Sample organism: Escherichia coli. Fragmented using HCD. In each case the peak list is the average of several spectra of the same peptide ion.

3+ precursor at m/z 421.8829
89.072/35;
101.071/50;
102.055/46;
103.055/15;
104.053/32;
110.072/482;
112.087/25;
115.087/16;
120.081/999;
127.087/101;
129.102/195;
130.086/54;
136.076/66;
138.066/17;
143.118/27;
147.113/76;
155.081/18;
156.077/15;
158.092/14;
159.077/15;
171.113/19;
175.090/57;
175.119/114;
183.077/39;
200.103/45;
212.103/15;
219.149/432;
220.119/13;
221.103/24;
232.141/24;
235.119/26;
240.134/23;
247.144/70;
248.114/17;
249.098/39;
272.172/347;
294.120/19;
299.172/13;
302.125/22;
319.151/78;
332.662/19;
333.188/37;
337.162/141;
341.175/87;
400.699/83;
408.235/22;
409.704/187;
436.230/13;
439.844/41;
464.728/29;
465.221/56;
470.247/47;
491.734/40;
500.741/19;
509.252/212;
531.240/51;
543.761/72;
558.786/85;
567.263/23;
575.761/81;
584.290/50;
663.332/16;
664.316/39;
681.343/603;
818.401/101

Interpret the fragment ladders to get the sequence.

The precursor ion (m/z 421.8829, charge 3+) has a neutral mass of 1262.627 Da.

Here is the y series, read from the C-terminus and starting from water plus a proton (19.018):
y1 175.119: +156.101 = R
y2 232.141: +57.022 = G
y3 333.188: +101.047 = T
y4 470.247: +137.059 = H
y5 584.290: +114.043 = N
y6 681.343: +97.053 = P
y7 818.401: +137.058 = H
Last y ion to whole peptide (MH+): 445.23 = a gap of unknown composition

Partial sequence: {445.23}HPNHTGR.

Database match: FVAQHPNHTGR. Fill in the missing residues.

445.23 Da is FVAQ, whose residues add up to 445.233.
The whole peptide comes to 1262.627 Da, against 1262.627 measured.

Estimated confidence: very high, 99%
Assignments:
* 101.071 = immonium Q
* 110.072 = immonium H
* 112.087 = immonium R-17
* 120.081 = immonium F
* 143.118 = internal VA-28
* 158.092 = y1-17
* 159.077 = internal TG
* 171.113 = internal VA
* 175.119 = y1
* 200.103 = internal AQ
* 212.103 = internal PN
* 219.149 = a2
* 232.141 = y2
* 235.119 = internal HP
* 247.144 = b2
* 299.172 = internal VAQ
* 332.662 = y6-17^2
* 333.188 = y3
* 337.162 = internal AQH
* 341.175 = y6^2
* 400.699 = y7-18^2
* 409.704 = y7^2
* 436.230 = internal VAQH
* 464.728 = y8-18^2
* 465.221 = y8-17^2
* 470.247 = y4
* 500.741 = y9-17^2
* 509.252 = y9^2
* 558.786 = y10^2
* 567.263 = y5-17
* 584.290 = y5
* 664.316 = y6-17
* 681.343 = y6
* 818.401 = y7